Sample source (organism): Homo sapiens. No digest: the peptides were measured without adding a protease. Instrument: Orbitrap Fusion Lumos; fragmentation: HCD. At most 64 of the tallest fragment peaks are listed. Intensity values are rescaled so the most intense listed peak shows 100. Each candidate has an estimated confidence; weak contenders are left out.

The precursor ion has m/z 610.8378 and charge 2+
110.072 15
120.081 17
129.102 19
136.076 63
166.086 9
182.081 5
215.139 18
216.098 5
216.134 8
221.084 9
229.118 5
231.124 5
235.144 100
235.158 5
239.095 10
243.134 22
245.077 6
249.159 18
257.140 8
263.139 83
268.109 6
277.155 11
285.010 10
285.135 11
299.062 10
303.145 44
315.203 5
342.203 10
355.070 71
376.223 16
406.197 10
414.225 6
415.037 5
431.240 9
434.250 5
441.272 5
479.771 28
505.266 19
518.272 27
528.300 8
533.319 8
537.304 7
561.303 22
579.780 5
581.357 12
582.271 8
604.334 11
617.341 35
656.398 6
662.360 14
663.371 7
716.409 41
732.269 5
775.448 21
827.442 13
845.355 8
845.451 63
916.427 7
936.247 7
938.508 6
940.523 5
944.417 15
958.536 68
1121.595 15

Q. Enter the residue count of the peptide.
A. It contains 10 residues.

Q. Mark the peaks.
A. y1 166.086 | y2 303.145 | y3 431.240 | y4 518.272 | y5 617.341 | y6 716.409 | y7 845.451 | y8 958.536 | y8²⁺ 479.771 | y9 1121.595 | y9²⁺ 561.303 | b2 263.139 | b3 376.223 | b4 505.266 | b5 604.334 | b9²⁺ 528.300 | y2-H2O 285.135 | y7-H2O 827.442 | y7-H2O²⁺ 414.225 | y8-H2O 940.523 | a2 235.144 | internal LE-CO 215.139 | internal SK 216.134 | internal EV 229.118 | internal LE 243.134 | internal YL-CO 249.159 | internal YL 277.155 | internal VSK 315.203 | internal LEV 342.203 | internal YLE 406.197 | internal LEVV 441.272 | Imm-H 110.072 | Imm-F 120.081 | Imm-Y 136.076

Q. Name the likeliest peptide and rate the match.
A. VYLEVVSKHF [0.99]

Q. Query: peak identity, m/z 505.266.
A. The peak at m/z 505.266 is the ion b4, which here means the first 4 residues (VYLE), charge 1+.

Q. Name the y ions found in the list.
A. y1, y2, y3, y4, y5, y6, y7, y8 and y9.

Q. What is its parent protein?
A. Complement C5 (C5, P01031), residues 102 to 111.

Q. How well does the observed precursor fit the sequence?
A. Calculated m/z 610.8373 implies an error of +0.8 ppm.